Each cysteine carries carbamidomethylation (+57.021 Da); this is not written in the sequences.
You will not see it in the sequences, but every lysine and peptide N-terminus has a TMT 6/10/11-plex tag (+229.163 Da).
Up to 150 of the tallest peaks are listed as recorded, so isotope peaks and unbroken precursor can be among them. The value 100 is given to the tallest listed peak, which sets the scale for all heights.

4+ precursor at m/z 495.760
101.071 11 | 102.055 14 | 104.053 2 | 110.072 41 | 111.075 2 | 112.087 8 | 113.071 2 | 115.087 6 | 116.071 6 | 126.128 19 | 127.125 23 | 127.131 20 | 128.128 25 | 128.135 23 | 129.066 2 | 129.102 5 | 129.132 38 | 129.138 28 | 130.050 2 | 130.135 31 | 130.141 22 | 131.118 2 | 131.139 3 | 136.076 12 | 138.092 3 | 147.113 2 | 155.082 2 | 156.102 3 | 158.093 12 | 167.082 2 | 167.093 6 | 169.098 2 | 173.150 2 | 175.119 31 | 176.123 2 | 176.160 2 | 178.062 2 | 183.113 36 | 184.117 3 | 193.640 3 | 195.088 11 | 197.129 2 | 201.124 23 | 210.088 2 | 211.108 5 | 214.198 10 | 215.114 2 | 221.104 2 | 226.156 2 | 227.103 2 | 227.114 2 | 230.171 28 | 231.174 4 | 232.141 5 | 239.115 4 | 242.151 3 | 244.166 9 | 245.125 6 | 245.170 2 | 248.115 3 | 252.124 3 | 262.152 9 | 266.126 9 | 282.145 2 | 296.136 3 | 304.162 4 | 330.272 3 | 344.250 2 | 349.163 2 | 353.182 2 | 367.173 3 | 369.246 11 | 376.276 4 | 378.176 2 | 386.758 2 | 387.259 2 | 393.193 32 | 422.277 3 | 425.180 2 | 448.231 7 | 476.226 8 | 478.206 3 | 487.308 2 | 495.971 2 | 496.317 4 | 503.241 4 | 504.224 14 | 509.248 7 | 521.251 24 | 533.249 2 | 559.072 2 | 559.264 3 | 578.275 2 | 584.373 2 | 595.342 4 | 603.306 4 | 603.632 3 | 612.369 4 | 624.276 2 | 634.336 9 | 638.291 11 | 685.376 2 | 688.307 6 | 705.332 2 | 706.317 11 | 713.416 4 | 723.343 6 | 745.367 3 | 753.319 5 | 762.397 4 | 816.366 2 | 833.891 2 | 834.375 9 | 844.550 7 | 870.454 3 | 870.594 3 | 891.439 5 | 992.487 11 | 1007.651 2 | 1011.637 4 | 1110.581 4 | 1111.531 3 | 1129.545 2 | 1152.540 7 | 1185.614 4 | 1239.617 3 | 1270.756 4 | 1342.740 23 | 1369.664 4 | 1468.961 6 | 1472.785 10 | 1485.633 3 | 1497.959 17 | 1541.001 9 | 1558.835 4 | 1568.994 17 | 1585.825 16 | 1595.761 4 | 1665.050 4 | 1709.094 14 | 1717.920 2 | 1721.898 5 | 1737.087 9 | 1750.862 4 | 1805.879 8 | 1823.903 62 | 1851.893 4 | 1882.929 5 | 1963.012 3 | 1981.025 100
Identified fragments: 175.119 y1 +R; 232.141 y2 +G; 509.248 y4 +NY; 638.291 y5 +E; 753.319 y6 +D; 1110.581 y7 +K; 1239.617 y8 +E; 193.640 b1²⁺ +R; 612.369 b3 +PE; 870.454 b5 +EE; 1342.740 b7 +KD; 1585.825 b9 +EN; 158.093 y1-NH3; 215.114 y2-NH3; 378.176 y3-NH3; 595.342 b3-NH3; 584.373 a3; 102.055 immonium E; 112.087 immonium R-NH3; 136.076 immonium Y; 230.171 tag ion; 126.128 reporter ion; 127.125 reporter ion; 127.131 reporter ion; 128.128 reporter ion; 128.135 reporter ion; 129.132 reporter ion; 129.138 reporter ion; 130.135 reporter ion; 130.141 reporter ion; 131.139 reporter ion; 176.123 y1 13C; 231.174 tag ion 13C
Match: RPEEEKDENYGR
Assignment confidence: secure
Other possibilities: none in contention
Molecular formula: C78[13C]8H136N22[15N]2O29
Calculated monoisotopic mass: 1979.0114 Da
Intensity explained: 35%
Bond coverage: 10 of 11
Protein: Sciellin (SCEL, O95171)
Protein positions: 49-60
Species: Homo sapiens
Order taken from the database: P2-E3

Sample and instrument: The sample comes from Homo sapiens. The sample: strain: iPSC line with NKX2-1 GFP and SFTPC tdTomato reporters; material: iPSC-derived alveolar epithelial type 2 cells; genotype: doxycycline-inducible KRAS G12D in AAVS1; extract: whole proteome; tmt mix: doxycycline vs vehicle. The digesting enzyme was trypsin. Acquisition instrument: Q Exactive HF-X. The peak lists were processed by MaxQuant, which moves fragments of known charge to their 1+ m/z.